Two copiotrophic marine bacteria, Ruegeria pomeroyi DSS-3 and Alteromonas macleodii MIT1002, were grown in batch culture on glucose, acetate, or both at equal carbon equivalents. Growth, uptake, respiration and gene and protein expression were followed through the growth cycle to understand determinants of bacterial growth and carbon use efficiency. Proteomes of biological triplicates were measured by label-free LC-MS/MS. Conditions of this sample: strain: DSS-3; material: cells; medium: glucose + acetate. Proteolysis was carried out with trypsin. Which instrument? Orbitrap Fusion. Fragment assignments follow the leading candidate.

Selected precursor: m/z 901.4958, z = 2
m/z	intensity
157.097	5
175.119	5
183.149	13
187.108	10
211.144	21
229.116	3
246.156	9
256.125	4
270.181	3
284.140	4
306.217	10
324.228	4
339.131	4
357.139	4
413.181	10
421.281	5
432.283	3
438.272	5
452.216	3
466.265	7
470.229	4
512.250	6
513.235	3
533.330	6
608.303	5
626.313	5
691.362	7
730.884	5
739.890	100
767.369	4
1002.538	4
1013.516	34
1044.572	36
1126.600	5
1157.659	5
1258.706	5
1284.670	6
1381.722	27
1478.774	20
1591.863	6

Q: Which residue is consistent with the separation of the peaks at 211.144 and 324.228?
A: For a gap of 113.084, the match is leucine or isoleucine (L/I), with residue mass 113.084.

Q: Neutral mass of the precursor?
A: Applying (m/z − 1.00728) × 2 yields 1800.977 Da.

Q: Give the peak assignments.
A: y_1 175.12, y_2 246.16, y_9 1013.52, y_10 1126.60, y_12 1284.67, y_13 1381.72, y_13++ 691.36, y_14 1478.77, y_14++ 739.89, y_15 1591.86, b_2 211.14, b_3 324.23, b_4 421.28, y_14-H2O++ 730.88, b_3-H2O 306.22, a_2 183.15, int PPGTL 466.27

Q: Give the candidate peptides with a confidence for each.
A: LPLPPGTLPGLWNAEAR (confidence 90%)
Further peaks fit a co-eluting peptide: GVIDGTTIPWEVTTALK, 2+, precursor 900.99. Ions: b_2 157.10, b_3 270.18, y_4 432.28, y_5 533.33, y_9 1044.57, y_10 1157.66, y_11 1258.71